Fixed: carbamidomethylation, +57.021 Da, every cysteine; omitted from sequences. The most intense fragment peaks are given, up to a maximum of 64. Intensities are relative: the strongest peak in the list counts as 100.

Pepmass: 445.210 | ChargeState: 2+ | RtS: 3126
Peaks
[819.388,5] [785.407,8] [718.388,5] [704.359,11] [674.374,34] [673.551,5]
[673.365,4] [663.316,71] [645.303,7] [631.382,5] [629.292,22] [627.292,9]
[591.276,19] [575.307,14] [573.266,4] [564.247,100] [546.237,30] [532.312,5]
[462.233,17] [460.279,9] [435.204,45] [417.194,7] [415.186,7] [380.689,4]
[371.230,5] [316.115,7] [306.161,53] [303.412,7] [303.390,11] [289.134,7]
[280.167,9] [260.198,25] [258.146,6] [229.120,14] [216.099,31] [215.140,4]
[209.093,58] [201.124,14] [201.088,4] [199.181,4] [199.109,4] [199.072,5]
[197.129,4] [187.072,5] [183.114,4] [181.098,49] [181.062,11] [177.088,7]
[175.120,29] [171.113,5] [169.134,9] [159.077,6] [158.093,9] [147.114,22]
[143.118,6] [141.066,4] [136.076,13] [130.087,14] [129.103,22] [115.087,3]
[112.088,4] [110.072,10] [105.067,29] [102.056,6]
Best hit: EPVEEMR
Estimated probability: 99%
PTMs: none
Chemical formula: C36H60N10O14S
Calculated mass: 888.4011 Da
Share of listed intensity explained: 48%
Backbone bonds with an ion: 6 of 6
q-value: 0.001
Order taken from the database: none
Peaks accounted for: 564.247 -> y4+, 663.316 -> y5+, 209.093 -> b2-H2O+, 306.161 -> y2+, 435.204 -> y3+, 546.237 -> y4-H2O+, 175.120 -> y1+, 201.124 -> int(VE-CO), 229.120 -> int(VE), 169.134 -> int(PV-CO), 158.093 -> y1-NH3+, 417.194 -> y3-H2O+, 289.134 -> y2-NH3+, 645.303 -> y5-H2O+, 102.056 -> a1+, 197.129 -> int(PV), 112.088 -> immonium R-NH3, 199.109 -> a2+, 380.689 -> y6++
Further peaks fit a co-eluting peptide: ADLEETGR/2 at m/z 445.72, with 187.072 -> b2+, 462.233 -> y4+, 591.276 -> y5+, 704.359 -> y6+, 819.388 -> y7+

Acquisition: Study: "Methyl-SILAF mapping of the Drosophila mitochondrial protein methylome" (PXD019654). The origin of the sample is Drosophila melanogaster. The sample was digested using trypsin. Ion dissociation was performed by HCD.